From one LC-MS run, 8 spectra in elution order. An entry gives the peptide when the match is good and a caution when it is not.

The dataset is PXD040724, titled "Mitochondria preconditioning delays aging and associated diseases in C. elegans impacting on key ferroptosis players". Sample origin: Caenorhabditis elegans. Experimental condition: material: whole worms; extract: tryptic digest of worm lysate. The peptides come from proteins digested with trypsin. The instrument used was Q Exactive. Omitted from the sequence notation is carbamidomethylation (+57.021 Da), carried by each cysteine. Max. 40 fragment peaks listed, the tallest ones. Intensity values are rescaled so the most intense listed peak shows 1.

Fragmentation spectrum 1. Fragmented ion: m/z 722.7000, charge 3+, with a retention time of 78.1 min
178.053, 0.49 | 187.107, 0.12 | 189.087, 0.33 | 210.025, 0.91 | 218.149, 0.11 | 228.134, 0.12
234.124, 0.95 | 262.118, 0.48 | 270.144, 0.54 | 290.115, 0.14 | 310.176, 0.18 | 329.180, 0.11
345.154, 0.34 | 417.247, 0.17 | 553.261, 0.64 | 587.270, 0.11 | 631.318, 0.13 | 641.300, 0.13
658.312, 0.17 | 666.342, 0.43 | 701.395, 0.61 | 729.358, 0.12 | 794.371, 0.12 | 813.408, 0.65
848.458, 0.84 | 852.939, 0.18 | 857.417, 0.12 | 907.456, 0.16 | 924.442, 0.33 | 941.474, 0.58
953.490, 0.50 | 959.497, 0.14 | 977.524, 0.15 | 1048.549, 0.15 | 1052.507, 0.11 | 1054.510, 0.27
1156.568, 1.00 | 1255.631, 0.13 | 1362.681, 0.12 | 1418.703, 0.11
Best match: NFTVASKGDQAAQFGNLAQAK, probability 0.90
Mods: none
Chemical formula: C94H148N28O31
Monoisotopic mass: 2165.0865 Da
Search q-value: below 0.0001
Taxon: Caenorhabditis elegans
Order not fixed by the main ion series: N1-F2, T3-V4, A5-K7, G8-Q13, G15-L17, A18-Q19, A20-K21
Peak assignments:
y(2)	218.15
a(2)	234.12
b(2)	262.12
y(3)-NH3	329.18
b(3)-H2O	345.15
y(4)	417.25
y(7)	701.40
y(8)	848.46
y(17)++	852.94
y(9)-NH3	959.50
y(14)	1418.70

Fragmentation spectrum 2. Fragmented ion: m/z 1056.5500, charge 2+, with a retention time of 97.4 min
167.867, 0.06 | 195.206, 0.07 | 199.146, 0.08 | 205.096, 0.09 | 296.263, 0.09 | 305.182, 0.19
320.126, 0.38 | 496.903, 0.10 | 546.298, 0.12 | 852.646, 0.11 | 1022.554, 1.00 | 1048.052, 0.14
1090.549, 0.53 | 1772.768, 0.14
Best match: FGAKGDSQLSVPTTTFGIASK, probability 0.60
Peak assignments:
b(2)	205.10
y(3)	305.18
y(10)	1022.55
parent-NH3++	1048.05
b(11)	1090.55

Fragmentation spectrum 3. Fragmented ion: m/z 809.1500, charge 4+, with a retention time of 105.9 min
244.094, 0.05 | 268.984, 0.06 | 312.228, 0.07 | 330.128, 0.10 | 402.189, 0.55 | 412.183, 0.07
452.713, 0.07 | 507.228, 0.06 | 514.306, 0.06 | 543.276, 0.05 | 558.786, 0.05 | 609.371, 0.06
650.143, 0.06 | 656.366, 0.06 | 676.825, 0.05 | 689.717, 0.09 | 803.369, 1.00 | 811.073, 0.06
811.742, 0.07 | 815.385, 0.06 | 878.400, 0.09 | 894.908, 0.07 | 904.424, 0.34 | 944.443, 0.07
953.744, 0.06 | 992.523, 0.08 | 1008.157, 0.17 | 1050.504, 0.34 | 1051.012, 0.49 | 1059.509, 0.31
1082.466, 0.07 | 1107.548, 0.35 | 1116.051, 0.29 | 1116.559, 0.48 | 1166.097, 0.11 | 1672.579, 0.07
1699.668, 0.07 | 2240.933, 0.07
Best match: LVVMAVSEHIENAGVHSGDATLVTPAQDMNK, probability 0.60
Peak assignments:
int(EN)	244.09
b(3)	312.23
y(7)++	402.19
int(PAQD)	412.18
y(8)++	452.71
y(4)	507.23
b(5)	514.31
y(10)++	558.79
y(7)	803.37
b(24)+++	811.07
y(8)	904.42
b(21)-H2O++	1050.50
b(21)-NH3++	1051.01
b(21)++	1059.51
b(22)-NH3++	1107.55
b(22)++	1116.05
y(10)	1116.56

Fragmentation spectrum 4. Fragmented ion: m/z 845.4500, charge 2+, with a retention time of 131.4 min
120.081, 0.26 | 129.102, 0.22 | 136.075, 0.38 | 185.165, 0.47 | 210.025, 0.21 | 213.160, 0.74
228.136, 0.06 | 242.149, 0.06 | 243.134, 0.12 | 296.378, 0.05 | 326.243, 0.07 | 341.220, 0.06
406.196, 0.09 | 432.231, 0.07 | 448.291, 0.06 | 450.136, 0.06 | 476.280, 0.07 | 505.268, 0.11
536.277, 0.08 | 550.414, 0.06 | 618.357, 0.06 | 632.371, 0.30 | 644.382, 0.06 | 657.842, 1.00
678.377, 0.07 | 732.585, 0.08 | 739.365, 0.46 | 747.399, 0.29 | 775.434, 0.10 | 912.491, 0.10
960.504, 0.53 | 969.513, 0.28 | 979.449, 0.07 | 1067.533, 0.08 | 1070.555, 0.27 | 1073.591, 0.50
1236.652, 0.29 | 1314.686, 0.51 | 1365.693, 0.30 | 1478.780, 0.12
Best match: VLYPFTGHMVLAWR, probability 0.99
Mods: none
Chemical formula: C82H120N20O17S
Monoisotopic mass: 1688.8861 Da
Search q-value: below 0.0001
Taxon: Caenorhabditis elegans
Order not fixed by the main ion series: V1-L2, P4-F5, V10-L11, A12-R14
Peak assignments:
F immonium	120.08
Y immonium	136.08
a(2)	185.17
b(2)	213.16
y(3)	432.23
y(5)	644.38
y(11)++	657.84
y(12)++	739.37
y(6)	775.43
y(7)	912.49
y(8)	969.51
y(9)	1070.56
y(11)	1314.69

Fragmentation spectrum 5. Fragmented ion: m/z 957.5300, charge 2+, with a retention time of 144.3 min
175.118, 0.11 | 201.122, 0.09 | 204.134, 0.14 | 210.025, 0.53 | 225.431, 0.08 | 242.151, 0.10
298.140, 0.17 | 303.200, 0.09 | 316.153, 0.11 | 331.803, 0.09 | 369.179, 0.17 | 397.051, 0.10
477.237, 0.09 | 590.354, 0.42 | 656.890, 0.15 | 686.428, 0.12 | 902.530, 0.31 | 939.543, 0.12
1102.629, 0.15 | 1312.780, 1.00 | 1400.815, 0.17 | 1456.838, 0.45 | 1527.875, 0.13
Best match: ESVAAGSPLSIVNVSSIVGK, probability 0.90
Mods: none
Chemical formula: C83H144N22O29
Monoisotopic mass: 1913.0470 Da
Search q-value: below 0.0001
Taxon: Caenorhabditis elegans
Order not fixed by the main ion series: E1-V3, G6-S7, P8-L9, S10-I11, V12-V14, S15-I17, G19-K20
Peak assignments:
int(LS)	201.12
y(2)	204.13
int(VAA)	242.15
b(3)-H2O	298.14
y(3)	303.20
b(3)	316.15
b(4)-H2O	369.18
y(6)	590.35
y(13)++	656.89
y(9)	902.53
y(11)	1102.63
y(13)	1312.78
y(15)	1456.84
y(16)	1527.88

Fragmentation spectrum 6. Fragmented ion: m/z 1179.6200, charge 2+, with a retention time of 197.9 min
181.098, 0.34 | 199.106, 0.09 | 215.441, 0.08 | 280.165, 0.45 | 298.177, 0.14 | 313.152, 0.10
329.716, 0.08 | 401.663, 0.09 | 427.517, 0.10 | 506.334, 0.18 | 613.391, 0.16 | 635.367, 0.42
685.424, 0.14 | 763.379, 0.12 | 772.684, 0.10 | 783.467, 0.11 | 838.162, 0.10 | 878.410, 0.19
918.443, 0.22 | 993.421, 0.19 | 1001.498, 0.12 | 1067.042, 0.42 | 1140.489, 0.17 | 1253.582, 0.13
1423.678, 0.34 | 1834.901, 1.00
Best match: LLPTVPSQVGLLFDDVLESCR, probability 0.90
Mods: only the fixed ones
Chemical formula: C105H172N26O33S
Monoisotopic mass: 2357.2301 Da
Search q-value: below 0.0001
Taxon: Caenorhabditis elegans
Order not fixed by the main ion series: L1-V5, P6-V9, G10-L11, V16-R21
Peak assignments:
int(PT-H2O)	181.10
int(PT)	199.11
int(PTV-H2O)	280.17
int(PTV)	298.18
int(PSQ)	313.15
b(5)-H2O	506.33
y(6)	763.38
y(7)	878.41
y(8)	993.42
y(9)	1140.49
y(10)	1253.58
y(12)	1423.68
y(16)	1834.90

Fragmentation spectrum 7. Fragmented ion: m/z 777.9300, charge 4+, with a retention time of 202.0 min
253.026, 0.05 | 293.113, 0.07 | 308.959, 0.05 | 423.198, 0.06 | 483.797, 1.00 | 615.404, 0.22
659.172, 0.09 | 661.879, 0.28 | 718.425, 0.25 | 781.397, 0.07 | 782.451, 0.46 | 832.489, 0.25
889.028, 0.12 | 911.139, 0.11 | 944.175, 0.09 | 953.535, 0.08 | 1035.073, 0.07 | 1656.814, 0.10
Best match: TLGNAGIDLSVYELVQLIQDPRQPLSIR, probability 0.30; or TLGNAGIDLSVYELVQIIQDPRQPLSIR, probability 0.30
Peak assignments, assuming the first:
int(YE)	293.11
y(8)++	483.80
y(11)++	661.88
y(12)++	718.43
y(13)++	782.45

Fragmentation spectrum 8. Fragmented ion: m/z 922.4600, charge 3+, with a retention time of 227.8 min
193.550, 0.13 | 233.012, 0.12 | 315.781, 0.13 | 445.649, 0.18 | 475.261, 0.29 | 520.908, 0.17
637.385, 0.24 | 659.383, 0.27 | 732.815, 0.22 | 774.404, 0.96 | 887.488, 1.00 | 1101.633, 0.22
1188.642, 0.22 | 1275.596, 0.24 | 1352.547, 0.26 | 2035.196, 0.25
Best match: FGGNIEDEETMQLLSTLIDAIATQR, probability 0.90
Mods: none
Chemical formula: C118H193N31O43S
Monoisotopic mass: 2764.3589 Da
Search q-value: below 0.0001
Taxon: Caenorhabditis elegans
Order not fixed by the main ion series: F1-L14, T16-L17, A20-I21, A22-R25
Peak assignments:
y(4)	475.26
y(6)	659.38
y(7)	774.40
y(8)	887.49
y(10)	1101.63
y(11)	1188.64